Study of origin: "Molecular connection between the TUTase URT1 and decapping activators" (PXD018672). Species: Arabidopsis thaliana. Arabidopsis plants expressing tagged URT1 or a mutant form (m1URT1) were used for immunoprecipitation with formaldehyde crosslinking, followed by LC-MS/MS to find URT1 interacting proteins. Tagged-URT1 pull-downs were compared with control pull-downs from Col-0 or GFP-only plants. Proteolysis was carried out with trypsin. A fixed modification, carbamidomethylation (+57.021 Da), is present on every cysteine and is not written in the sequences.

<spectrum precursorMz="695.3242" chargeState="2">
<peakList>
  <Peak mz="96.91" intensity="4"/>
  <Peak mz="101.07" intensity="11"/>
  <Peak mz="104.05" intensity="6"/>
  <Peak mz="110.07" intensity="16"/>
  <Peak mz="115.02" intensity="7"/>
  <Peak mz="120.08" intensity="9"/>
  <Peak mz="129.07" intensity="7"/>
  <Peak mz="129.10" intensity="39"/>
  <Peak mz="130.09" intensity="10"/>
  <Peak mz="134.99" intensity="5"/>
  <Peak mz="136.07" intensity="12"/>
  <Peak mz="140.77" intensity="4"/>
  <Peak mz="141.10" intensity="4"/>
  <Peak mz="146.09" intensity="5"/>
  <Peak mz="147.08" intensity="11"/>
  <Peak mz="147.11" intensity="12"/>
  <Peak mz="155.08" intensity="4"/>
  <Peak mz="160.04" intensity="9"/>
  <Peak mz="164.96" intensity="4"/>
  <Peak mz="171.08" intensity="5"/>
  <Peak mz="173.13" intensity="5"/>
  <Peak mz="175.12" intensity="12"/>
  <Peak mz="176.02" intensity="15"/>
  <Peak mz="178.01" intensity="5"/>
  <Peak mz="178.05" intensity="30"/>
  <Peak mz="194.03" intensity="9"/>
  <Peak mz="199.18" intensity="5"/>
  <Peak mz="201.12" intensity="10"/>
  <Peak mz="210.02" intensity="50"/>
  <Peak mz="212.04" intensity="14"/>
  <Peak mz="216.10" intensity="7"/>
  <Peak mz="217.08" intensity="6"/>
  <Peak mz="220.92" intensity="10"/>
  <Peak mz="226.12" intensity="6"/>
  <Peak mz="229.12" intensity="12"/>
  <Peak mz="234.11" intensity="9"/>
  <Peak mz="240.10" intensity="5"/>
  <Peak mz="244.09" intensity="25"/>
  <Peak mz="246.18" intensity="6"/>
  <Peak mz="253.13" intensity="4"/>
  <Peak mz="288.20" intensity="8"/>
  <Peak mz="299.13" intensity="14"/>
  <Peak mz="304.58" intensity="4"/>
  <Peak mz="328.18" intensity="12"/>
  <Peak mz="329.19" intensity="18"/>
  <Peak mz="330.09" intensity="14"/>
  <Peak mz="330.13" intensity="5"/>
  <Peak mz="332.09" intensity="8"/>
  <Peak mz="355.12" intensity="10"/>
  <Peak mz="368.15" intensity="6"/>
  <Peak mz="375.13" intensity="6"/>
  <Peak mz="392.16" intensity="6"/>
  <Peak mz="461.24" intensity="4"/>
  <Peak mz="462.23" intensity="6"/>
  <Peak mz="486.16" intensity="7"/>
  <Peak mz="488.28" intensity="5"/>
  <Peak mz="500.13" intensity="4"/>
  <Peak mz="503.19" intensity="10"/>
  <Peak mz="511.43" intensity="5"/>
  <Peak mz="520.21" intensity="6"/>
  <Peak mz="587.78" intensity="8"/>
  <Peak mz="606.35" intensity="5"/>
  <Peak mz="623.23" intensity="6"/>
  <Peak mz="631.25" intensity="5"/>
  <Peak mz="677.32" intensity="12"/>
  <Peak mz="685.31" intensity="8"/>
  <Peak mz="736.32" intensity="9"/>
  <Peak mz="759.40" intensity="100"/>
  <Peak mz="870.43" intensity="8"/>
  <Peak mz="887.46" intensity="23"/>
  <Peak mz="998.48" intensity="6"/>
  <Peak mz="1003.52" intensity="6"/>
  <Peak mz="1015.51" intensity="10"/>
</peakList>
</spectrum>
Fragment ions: 175.12: y1; 288.20: y2; 488.28: y4; 759.40: y7; 887.46: y8; 1015.51: y9; 129.07: b2; 244.09: b3; 375.13: b4; 503.19: b5; 631.25: b6; 870.43: y8-17; 998.48: y9-17; 486.16: b5-17; 101.07: a2; 216.10: a3; 104.05: Imm-M
Suggested sequence: AGDMQQPSSAELR, near certain, 99%
PTMs: none; Chemical formula: C55H92N18O22S; Calculated monoisotopic mass: 1388.6354 Da; Error: -1.1 ppm; Matched intensity: 32%; Backbone bonds with an ion: 8 of 12; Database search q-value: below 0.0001; Order not fixed by the main ion series: A1-G2, P7-S9, A10-E11